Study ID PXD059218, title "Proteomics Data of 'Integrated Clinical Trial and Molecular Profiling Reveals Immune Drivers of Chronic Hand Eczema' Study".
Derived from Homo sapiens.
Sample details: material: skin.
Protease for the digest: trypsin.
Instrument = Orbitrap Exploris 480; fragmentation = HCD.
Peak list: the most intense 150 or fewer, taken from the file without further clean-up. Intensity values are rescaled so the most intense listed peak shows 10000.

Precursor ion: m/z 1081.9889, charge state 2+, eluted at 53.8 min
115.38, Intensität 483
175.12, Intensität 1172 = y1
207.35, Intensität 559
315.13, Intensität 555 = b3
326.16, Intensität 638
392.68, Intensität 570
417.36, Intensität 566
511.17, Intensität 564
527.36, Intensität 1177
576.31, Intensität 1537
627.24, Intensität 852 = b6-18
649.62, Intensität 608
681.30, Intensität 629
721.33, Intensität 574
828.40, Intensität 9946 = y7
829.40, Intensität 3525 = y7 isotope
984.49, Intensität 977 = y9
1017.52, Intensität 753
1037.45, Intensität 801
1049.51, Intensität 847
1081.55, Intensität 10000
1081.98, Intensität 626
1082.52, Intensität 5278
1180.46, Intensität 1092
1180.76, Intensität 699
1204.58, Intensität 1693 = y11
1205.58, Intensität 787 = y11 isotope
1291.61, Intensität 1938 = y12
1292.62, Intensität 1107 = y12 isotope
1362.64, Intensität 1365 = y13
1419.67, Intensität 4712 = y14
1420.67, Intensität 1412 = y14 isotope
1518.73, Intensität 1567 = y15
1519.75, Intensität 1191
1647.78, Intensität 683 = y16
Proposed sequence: AENNSEVGASGYGVPGPTWDR
Conf.: very strong, 99%
Could also be: nothing close
Monoisotopic mass: 2161.9665 Da | Error: -1.5 ppm | Bonds covered: 10 of 20 | Source protein: ATP-dependent RNA helicase A (DHX9, Q08211) | Position in protein: 121-141 | Protein's organism: Homo sapiens | Precursor neutral mass: 2161.963 Da